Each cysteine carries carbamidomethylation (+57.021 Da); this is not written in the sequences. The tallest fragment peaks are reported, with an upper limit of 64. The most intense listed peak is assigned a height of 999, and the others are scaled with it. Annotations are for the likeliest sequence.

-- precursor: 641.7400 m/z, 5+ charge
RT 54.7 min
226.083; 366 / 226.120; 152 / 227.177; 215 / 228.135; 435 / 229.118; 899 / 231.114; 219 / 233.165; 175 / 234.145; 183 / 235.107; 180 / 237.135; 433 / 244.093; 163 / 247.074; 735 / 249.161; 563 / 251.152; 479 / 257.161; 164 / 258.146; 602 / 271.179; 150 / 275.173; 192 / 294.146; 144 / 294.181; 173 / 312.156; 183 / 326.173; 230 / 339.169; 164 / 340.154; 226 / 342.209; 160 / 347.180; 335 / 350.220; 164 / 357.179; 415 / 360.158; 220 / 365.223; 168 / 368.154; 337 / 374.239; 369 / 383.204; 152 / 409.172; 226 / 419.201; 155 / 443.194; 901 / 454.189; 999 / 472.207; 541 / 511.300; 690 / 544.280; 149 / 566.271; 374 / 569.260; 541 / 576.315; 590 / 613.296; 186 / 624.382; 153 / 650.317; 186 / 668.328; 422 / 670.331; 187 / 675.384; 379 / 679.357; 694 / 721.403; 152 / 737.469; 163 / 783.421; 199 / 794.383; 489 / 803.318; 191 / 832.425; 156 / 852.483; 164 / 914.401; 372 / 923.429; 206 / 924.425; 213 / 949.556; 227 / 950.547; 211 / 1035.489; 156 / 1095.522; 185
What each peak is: 275.17 [y2+ +QK], 374.24 [y3+ +V], 511.30 [y4+ +H], 624.38 [y5+ +I], 737.47 [y6+ +I], 949.56 [y8+ +PD], 244.09 [b2+ +QD], 357.18 [b3+ +L], 472.21 [b4+ +D], 569.26 [b5+ +P], 668.33 [b6+ +V], 914.40 [b8+ +MD], 257.16 [y2-H2O+], 258.15 [y2-NH3+], 226.08 [b2-H2O+], 339.17 [b3-H2O+], 340.15 [b3-NH3+], 454.19 [b4-H2O+], 650.32 [b6-H2O+], 312.16 [internal-DPV], 326.17 [internal-LDP], 350.22 [internal-IHV], 360.16 [internal-MDL], 443.19 [internal-DPVM], 576.32 [internal-PDIIH], 675.38 [internal-PDIIHV]
Best hit: QDLDPVMDLLALYQGHLANFPDIIHVQK via the M+1 peak (confidence 90%)
Modifications: none | Theoretical neutral mass: 3202.6485 Da | Explained intensity: 48% | Protein match: Sorting nexin-18 (SNX18, Q96RF0) | Location: 513-540 | Taxon: Homo sapiens | Order not shown by the fragments: Q1-D2, M7-D8, L9-F20, P21-D22, Q27-K28

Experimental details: The sample comes from Homo sapiens. Recorded for this sample: material: urinary exosomes. The protease here was trypsin. How were the ions fragmented? By HCD.